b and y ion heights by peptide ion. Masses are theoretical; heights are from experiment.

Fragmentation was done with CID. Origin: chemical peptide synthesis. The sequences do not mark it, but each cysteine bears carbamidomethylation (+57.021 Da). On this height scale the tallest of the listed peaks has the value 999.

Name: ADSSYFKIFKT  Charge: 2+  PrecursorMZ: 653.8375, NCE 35
187.071 / 30 (b2);
248.160 / 160 (y2);
274.103 / 90 (b3);
361.135 / 20 (b4);
392.242 / 70 (y6++);
395.229 / 180 (y3);
400.185 / 10 (b7++);
473.773 / 60 (y7++);
508.313 / 230 (y4);
517.289 / 390 (y8++);
524.199 / 110 (b5);
530.261 / 30 (b9++);
560.805 / 729 (y9++);
594.308 / 190 (b10++);
618.319 / 50 (y10++);
636.408 / 529 (y5);
671.267 / 120 (b6);
783.476 / 440 (y6);
799.362 / 90 (b7);
912.446 / 599 (b8);
946.540 / 250 (y7);
1033.572 / 180 (y8);
1059.515 / 999 (b9);
1120.604 / 120 (y9);
1187.609 / 70 (b10)

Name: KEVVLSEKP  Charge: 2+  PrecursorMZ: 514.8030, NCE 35
230.624 / 20 (y4++);
244.166 / 60 (y2);
258.145 / 90 (b2);
328.703 / 30 (b6++);
357.213 / 70 (b3);
373.208 / 30 (y3);
386.234 / 20 (y7++);
393.224 / 30 (b7++);
450.755 / 50 (y8++);
456.282 / 270 (b4);
457.271 / 230 (b8++);
460.240 / 240 (y4);
569.366 / 340 (b5);
573.324 / 90 (y5);
656.398 / 130 (b6);
672.393 / 90 (y6);
771.461 / 190 (y7);
785.440 / 739 (b7);
900.504 / 490 (y8);
913.535 / 999 (b8)

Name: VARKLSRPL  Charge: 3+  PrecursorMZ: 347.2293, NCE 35
132.102 / 22 (y1);
228.158 / 34 (b4++);
229.155 / 22 (y2);
284.700 / 191 (b5++);
293.190 / 90 (y5++);
328.216 / 22 (b6++);
357.237 / 11 (y6++);
385.256 / 22 (y3);
406.267 / 45 (b7++);
435.288 / 112 (y7++);
455.309 / 483 (b4);
470.806 / 999 (y8++);
472.288 / 326 (y4);
585.372 / 45 (y5)

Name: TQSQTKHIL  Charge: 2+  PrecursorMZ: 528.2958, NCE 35
230.114 / 220 (b2);
245.186 / 90 (y2);
317.146 / 30 (b3);
382.245 / 90 (y3);
406.206 / 270 (b7++);
413.743 / 70 (y7++);
445.204 / 50 (b4);
462.749 / 999 (b8++);
477.772 / 40 (y8++);
510.340 / 130 (y4);
546.252 / 20 (b5);
611.388 / 60 (y5);
674.347 / 30 (b6);
739.446 / 50 (y6);
811.406 / 90 (b7);
826.478 / 410 (y7)

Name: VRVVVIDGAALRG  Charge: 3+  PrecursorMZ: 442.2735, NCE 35
173.116 / 10 (y3++);
178.126 / 20 (b3++);
208.634 / 20 (y4++);
227.660 / 80 (b4++);
232.140 / 160 (y2);
244.153 / 30 (y5++);
256.177 / 40 (b2);
272.664 / 60 (y6++);
277.195 / 20 (b5++);
330.177 / 110 (y7++);
333.737 / 270 (b6++);
345.224 / 310 (y3);
355.245 / 30 (b3);
386.719 / 60 (y8++);
391.250 / 999 (b7++);
416.262 / 549 (y4);
419.761 / 200 (b8++);
436.253 / 10 (y9++);
454.314 / 40 (b4);
455.279 / 150 (b9++);
487.299 / 70 (y5);
490.798 / 340 (b10++);
544.320 / 130 (y6);
547.340 / 90 (b11++);
553.382 / 170 (b5);
625.391 / 70 (b12++);
659.347 / 110 (y7);
666.466 / 609 (b6);
781.493 / 30 (b7);
838.515 / 20 (b8)

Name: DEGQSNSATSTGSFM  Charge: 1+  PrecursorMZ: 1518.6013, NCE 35
517.189 / 25 (b5);
542.228 / 62 (y5);
629.260 / 112 (y6);
631.232 / 50 (b6);
718.264 / 87 (b7);
730.308 / 275 (y7);
789.301 / 212 (b8);
801.345 / 200 (y8);
888.377 / 237 (y9);
890.349 / 475 (b9);
977.381 / 225 (b10);
1002.420 / 200 (y10);
1078.428 / 337 (b11);
1089.452 / 475 (y11);
1135.450 / 162 (b12);
1217.510 / 87 (y12);
1222.482 / 425 (b13);
1274.532 / 649 (y13);
1369.550 / 999 (b14);
1403.574 / 87 (y14)

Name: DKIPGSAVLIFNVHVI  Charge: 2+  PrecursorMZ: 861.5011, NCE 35
244.129 / 20 (b2);
357.213 / 290 (b3);
368.229 / 50 (y3);
467.298 / 20 (y4);
581.341 / 80 (y5);
598.320 / 40 (b6);
634.872 / 10 (y12++);
669.357 / 30 (b7);
683.398 / 110 (y13++);
728.409 / 230 (y6);
739.940 / 210 (y14++);
746.420 / 430 (b14++);
768.425 / 100 (b8);
795.954 / 969 (b15++);
803.988 / 220 (y15++);
841.493 / 120 (y7);
881.509 / 80 (b9);
954.577 / 130 (y8);
994.593 / 180 (b10);
1053.646 / 70 (y9);
1124.683 / 50 (y10);
1141.662 / 80 (b11);
1211.715 / 20 (y11);
1255.704 / 20 (b12);
1268.736 / 30 (y12);
1354.773 / 80 (b13);
1365.789 / 999 (y13);
1478.873 / 30 (y14)

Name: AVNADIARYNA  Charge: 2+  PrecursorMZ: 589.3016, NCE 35
171.113 / 20 (b2);
204.098 / 60 (y2);
285.156 / 80 (b3);
356.193 / 110 (b4);
367.161 / 230 (y3);
406.225 / 30 (b8++);
471.220 / 160 (b5);
487.756 / 80 (b9++);
504.249 / 290 (y9++);
523.262 / 480 (y4);
544.778 / 999 (b10++);
553.783 / 50 (y10++);
594.299 / 120 (y5);
655.341 / 230 (b7);
707.383 / 180 (y6);
811.442 / 490 (b8);
822.410 / 310 (y7);
893.448 / 110 (y8);
974.505 / 340 (b9);
1007.490 / 200 (y9)

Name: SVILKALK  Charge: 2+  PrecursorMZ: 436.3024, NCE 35
147.113 / 40 (y1);
187.108 / 260 (b2);
260.197 / 20 (y2);
300.192 / 140 (b3);
331.234 / 100 (y3);
343.252 / 679 (y6++);
392.786 / 70 (y7++);
413.276 / 50 (b4);
459.329 / 150 (y4);
572.413 / 410 (y5);
612.408 / 40 (b6);
685.497 / 999 (y6);
725.492 / 120 (b7)

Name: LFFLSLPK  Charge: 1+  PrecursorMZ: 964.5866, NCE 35
357.250 / 208 (y3);
408.228 / 708 (b3);
444.282 / 458 (y4);
521.312 / 291 (b4);
557.366 / 291 (y5);
608.344 / 999 (b5);
704.434 / 624 (y6);
721.428 / 874 (b6);
818.481 / 42 (b7);
851.503 / 42 (y7)

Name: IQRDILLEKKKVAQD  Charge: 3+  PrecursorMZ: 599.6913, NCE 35
257.143 / 20 (b4++);
262.103 / 20 (y2);
313.685 / 10 (b5++);
333.140 / 30 (y3);
344.703 / 10 (y6++);
370.227 / 40 (b6++);
398.251 / 20 (b3);
408.751 / 141 (y7++);
426.769 / 20 (b7++);
432.209 / 10 (y4);
473.272 / 30 (y8++);
491.290 / 20 (b8++);
513.278 / 212 (b4);
529.814 / 91 (y9++);
555.338 / 999 (b9++);
560.304 / 101 (y5);
586.356 / 10 (y10++);
619.385 / 91 (b10++);
626.362 / 151 (b5);
642.898 / 151 (y11++);
683.432 / 131 (b11++);
688.399 / 232 (y6);
700.411 / 20 (y12++);
732.967 / 172 (b12++);
739.446 / 293 (b6);
768.485 / 303 (b13++);
778.462 / 30 (y13++);
816.494 / 101 (y7);
832.515 / 61 (b14++);
842.491 / 10 (y14++);
852.530 / 161 (b7);
945.536 / 61 (y8);
981.573 / 222 (b8);
1058.620 / 30 (y9);
1109.668 / 40 (b9)